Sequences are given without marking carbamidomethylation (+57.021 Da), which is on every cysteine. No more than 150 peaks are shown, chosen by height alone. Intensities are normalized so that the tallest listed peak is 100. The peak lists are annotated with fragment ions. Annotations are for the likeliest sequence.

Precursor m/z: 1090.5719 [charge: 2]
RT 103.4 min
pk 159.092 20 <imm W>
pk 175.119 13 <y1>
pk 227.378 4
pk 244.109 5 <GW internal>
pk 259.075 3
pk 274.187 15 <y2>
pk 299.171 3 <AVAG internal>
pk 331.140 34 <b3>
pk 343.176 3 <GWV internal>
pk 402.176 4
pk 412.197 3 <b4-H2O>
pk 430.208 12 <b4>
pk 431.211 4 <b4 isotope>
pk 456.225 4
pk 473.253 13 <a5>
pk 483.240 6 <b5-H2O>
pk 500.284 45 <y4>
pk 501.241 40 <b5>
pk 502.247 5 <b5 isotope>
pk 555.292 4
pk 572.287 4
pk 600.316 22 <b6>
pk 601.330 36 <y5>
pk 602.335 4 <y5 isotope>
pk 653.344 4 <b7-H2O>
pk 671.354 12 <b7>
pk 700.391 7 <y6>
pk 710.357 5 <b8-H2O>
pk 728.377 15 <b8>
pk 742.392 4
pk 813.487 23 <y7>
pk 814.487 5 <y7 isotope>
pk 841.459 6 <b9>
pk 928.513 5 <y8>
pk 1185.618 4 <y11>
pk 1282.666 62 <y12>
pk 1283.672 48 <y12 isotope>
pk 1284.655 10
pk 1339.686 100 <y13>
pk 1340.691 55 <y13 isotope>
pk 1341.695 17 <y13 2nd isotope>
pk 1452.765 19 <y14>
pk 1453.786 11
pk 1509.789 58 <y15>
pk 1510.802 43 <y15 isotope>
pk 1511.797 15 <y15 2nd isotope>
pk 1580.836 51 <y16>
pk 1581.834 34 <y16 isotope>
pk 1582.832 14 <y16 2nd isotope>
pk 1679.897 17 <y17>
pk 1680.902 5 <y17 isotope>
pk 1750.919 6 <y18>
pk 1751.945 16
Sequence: SGWVAVAGLGPGAEDLVTPEVR
Probability: 0.99
Mods: none | Elemental formula: C97H154N26O31 | Matched intensity: 93% | From protein: Precorrin-3 methyltransferase (Pden_2536, A1B529) | Residues: 2-23 | Order not shown by the fragments: S1-W3, G12-E14, P19-E20

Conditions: The origin of the sample is Paracoccus denitrificans PD1222. Digestion was done with trypsin. The instrument was Q Exactive.